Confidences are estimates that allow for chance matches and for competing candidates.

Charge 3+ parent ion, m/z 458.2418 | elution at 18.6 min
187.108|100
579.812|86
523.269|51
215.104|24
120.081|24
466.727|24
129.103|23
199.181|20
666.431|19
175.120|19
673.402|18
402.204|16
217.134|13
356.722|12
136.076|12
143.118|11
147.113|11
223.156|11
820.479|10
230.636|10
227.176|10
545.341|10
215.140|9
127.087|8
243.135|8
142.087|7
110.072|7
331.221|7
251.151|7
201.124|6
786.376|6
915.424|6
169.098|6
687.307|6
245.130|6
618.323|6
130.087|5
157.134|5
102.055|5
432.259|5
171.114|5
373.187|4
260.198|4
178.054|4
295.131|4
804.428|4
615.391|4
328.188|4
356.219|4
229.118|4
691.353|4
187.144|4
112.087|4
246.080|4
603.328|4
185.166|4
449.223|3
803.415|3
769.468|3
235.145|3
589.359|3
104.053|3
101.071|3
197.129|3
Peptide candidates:
1. DVLLQ[Deamidated]VEDERR (0.99)
Molecular formula: C57H97N17O22
Calculated mass: 1371.6994 Da
Precursor error: +3.0 ppm
Bond coverage: 7 of 10
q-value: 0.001
Precursor neutral mass: 1371.704 Da
Assignments:
Imm-E	102.055
Imm-R-NH3	112.087
y1+	175.120
a2+	187.108
internal LL-CO	199.181
internal Q[Deamidated]V-CO	201.124
b2+	215.104
internal LQ[Deamidated]-CO	215.140
internal LL	227.176
internal Q[Deamidated]V	229.118
y3++	230.636
internal LQ[Deamidated]	243.135
b3+	328.188
y2+	331.221
internal LLQ[Deamidated]	356.219
y6++	402.204
y7++	466.727
y8++	523.269
y9++	579.812
y5-NH3+	687.307
y6-NH3+	786.376
y7-NH3+	915.424

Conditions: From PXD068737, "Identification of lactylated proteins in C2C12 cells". The biological material was derived from Mus musculus. C2C12 cells treated with 50 mM lactate; lysates immunoprecipitated with anti-lactyl antibody; LC-MS/MS on Orbitrap Exploris 480. The sample: strain: C2C12; material: cells; treatment: lactate; dose: 50 mM; extract: anti-lactyl-lysine immunoprecipitation. Peptides were produced with trypsin as the protease. How were the spectra acquired? On Orbitrap Exploris 480, using HCD.